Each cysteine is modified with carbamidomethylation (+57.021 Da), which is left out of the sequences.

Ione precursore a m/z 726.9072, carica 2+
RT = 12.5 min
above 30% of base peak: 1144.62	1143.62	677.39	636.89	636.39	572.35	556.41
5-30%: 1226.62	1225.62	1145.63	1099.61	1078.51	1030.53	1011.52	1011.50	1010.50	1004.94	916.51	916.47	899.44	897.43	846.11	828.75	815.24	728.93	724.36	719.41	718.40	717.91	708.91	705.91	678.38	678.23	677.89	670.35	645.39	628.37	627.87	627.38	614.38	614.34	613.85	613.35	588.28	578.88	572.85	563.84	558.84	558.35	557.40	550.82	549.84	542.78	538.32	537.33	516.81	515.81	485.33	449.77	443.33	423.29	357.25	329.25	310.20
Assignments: {"310.20": "y2", "423.29": "y3", "537.33": "y4", "897.43": "y8", "1010.50": "y9", "1225.62": "y11", "677.39": "y12++", "443.33": "b4", "556.41": "b5", "916.47": "b9", "1030.53": "b10", "1143.62": "b11", "572.35": "b11++", "636.39": "b12++", "613.35": "b6 or y11++", "717.91": "parent-H2O++", "557.40": "b5 isotope", "1144.62": "b11 isotope", "1226.62": "y11 isotope"}
First choice: VKSKIGSTDNIKY
Confidence in the match: confident
Molecular formula: C64H109N17O21 | Calculated mass: 1451.7984 Da | Error: +1.0 ppm | Intensity explained: 47% | Bond coverage: 8 of 12 | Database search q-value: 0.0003 | Protein's organism: Homo sapiens | Residues the ladder does not order: S3-K4, G6-D9

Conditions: In terms of species, the sample is from Homo sapiens. The sample: material: neural retina; clinical group: healthy (no visual impairment). The protease used was chymotrypsin. Instrument of acquisition: timsTOF Pro 2. Fragments were measured at unit resolution, so match them within 0.5 m/z.